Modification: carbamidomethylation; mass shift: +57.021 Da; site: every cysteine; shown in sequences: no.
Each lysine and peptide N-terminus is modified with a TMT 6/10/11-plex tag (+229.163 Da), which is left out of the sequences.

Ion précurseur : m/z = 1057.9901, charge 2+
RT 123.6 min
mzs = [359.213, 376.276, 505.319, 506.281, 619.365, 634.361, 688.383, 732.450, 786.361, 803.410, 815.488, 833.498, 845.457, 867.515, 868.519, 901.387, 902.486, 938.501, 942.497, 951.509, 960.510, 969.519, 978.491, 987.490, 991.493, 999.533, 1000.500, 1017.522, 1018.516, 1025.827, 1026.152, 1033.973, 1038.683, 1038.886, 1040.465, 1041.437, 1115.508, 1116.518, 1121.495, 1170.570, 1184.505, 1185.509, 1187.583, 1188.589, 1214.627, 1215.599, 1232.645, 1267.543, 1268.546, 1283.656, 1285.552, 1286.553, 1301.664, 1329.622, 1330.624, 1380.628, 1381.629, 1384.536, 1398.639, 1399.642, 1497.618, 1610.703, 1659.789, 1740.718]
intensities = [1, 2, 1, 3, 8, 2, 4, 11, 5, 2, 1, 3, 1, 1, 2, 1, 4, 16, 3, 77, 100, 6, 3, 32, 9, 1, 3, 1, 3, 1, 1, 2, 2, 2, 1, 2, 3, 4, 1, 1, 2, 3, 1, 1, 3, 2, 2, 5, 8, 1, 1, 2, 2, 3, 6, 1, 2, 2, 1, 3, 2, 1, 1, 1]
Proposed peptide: EFIITS[+79.9663]DVDS[+79.9663]NEK (98%)
PTMs: phosphorylation on S6 and phosphorylation on S10
Monoisotopic mass: 2113.9627 Da
Precursor mass error: +1.4 ppm
Share of listed intensity explained: 16%
Taxon: Plasmodium falciparum
Neutral mass: 2113.966 Da
Identified fragments:
mz,ion
359.213,b1
376.276,y1
505.319,y2
506.281,b2
619.365,b3
688.383,y4-H3PO4
732.450,b4
786.361,y4
803.410,y5-H3PO4
815.488,b5-H2O
833.498,b5
901.387,y5
902.486,y6-H3PO4
1000.500,b6
1184.505,y8-H3PO4
1285.552,y9-H3PO4
1286.553,y9-H3PO4+i
1329.622,b9
1398.639,b10-H3PO4

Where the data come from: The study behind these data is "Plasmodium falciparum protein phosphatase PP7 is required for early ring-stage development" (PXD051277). Sample source (organism): Plasmodium falciparum 3D7. The sample: strain: 3D7 DiCre PP7-HA:loxP; material: schizonts (saponin-lysed parasite pellet); medium: RPMI 1640 with Albumax II in human erythrocytes; extract: SMOAC phosphopeptide enrichment, basic reversed-phase fractionation; tmt channels: vehicle (DMSO) vs rapamycin-induced PP7 disruption, 5 each; fraction: fraction 4. Digest: trypsin. Measured on Orbitrap Eclipse (CID).